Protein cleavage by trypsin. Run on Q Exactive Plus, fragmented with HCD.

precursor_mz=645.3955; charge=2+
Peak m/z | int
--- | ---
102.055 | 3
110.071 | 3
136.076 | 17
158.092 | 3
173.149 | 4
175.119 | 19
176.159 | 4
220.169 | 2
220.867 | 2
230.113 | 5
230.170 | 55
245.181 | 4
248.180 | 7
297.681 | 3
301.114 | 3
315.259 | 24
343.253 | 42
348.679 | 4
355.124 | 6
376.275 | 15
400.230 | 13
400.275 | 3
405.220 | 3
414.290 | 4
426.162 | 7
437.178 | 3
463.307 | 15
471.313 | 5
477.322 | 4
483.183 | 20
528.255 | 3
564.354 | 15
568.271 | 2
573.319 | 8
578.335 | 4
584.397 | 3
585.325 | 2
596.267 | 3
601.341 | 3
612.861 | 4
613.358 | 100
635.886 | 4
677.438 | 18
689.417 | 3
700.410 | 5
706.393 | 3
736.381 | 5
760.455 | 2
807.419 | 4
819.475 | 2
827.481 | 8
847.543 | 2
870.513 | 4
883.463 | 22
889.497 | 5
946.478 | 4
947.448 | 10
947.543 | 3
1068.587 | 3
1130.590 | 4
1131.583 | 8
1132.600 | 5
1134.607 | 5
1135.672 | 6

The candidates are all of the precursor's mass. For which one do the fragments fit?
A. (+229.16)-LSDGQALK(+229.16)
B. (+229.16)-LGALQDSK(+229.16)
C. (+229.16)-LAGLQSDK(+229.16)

Which one? B, (+229.16)-LGALQDSK(+229.16).

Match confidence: 99%
Labelled peaks:
230.170: whole tag
315.259: a1+
343.253: b1+
376.275: y1+
400.275: b2+
463.307: y2+
471.313: b3+
578.335: y3+
584.397: b4+
706.393: y4+
819.475: y5+
827.481: b6+
947.543: y7+